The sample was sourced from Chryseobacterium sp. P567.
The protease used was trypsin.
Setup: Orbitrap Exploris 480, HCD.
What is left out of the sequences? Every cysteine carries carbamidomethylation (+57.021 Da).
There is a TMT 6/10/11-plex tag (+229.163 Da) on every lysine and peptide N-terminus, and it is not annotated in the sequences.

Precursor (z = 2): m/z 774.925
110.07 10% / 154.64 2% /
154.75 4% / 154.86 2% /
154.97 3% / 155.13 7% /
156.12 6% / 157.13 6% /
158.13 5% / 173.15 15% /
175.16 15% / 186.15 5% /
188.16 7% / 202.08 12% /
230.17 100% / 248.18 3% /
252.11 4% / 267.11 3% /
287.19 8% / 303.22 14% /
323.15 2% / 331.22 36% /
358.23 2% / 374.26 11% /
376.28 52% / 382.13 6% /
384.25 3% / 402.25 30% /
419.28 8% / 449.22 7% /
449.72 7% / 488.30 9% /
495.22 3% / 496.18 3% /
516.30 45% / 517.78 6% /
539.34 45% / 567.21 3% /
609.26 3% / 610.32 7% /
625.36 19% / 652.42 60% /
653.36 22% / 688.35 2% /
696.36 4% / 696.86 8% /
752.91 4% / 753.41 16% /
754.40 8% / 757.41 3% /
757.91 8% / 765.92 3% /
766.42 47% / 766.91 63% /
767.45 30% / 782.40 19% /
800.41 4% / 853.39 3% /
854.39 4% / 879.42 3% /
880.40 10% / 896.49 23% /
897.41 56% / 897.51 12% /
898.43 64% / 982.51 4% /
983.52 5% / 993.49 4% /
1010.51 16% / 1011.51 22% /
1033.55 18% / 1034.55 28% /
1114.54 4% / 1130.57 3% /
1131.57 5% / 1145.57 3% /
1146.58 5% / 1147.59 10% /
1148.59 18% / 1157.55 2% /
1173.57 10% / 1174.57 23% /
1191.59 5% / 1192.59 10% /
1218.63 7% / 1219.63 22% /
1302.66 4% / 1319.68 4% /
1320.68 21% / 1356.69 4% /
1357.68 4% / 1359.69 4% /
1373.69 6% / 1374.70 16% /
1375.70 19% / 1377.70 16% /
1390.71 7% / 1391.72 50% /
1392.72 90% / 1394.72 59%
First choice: TANHEDIYK (0.99)
Modified residues: only the fixed ones
Elemental formula: C63[13C]8H111N15[15N]2O21
Monoisotopic mass: 1547.8350 Da
Share of listed intensity explained: 43%
Bond coverage: 8 of 8
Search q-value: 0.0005
Order not shown by the fragments: none
Peaks accounted for: 376.28 [y1], 539.34 [y2], 652.42 [y3], 767.45 [y4], 896.49 [y5], 1033.55 [y6], 1147.59 [y7], 1218.63 [y8], 331.22 [b1], 402.25 [b2], 516.30 [b3], 653.36 [b4], 782.40 [b5], 449.22 [b6++], 1010.51 [b7], 1173.57 [b8], 1130.57 [y7-NH3], 384.25 [b2-H2O], 879.42 [b6-H2O], 880.40 [b6-NH3], 993.49 [b7-NH3], 303.22 [a1], 374.26 [a2], 488.30 [a3], 625.36 [a4], 754.40 [a5], 982.51 [a7], 1145.57 [a8], 765.92 [prec-H2O++], 323.15 [internal ANH], 382.13 [internal HED], 495.22 [internal HEDI], 496.18 [internal NHED], 110.07 [imm(H)], 230.17 [intact tag], 449.72 [b6++ isotope], 983.52 [a7 isotope]